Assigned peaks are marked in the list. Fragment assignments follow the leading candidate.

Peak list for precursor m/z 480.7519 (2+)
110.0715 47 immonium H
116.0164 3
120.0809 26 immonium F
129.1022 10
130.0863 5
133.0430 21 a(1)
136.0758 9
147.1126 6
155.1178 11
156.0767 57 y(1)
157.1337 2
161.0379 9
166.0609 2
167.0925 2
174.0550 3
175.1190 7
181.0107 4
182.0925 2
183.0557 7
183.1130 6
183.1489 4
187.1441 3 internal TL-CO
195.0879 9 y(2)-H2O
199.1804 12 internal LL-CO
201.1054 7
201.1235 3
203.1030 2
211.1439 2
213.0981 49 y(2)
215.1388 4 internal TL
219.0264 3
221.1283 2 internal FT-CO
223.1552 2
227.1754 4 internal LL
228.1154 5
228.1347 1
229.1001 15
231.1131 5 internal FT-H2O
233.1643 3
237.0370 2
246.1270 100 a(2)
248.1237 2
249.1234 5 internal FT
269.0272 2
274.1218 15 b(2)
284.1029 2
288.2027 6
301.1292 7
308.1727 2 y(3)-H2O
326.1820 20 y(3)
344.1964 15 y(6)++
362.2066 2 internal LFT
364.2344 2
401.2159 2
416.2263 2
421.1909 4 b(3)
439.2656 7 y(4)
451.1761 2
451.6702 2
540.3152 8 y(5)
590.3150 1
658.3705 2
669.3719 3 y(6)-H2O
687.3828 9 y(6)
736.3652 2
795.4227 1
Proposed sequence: C(cam)LFTLLGH
Reliability: 99%
Lower-ranked matches: nothing close
Modifications: carbamidomethylation on C1
Molecular formula: C44H69N11O11S
Precursor mass error: -0.7 ppm
Matched intensity: 72%
Cleavages seen: 6 of 7
Stretches of unproven order: C1-L2

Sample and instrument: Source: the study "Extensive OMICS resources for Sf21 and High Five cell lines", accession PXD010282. The study's record names Spodoptera frugiperda and Trichoplusia ni. For digestion, trypsin was used. Processing: isotope clusters collapsed and converted to charge 1; other peaks left as measured.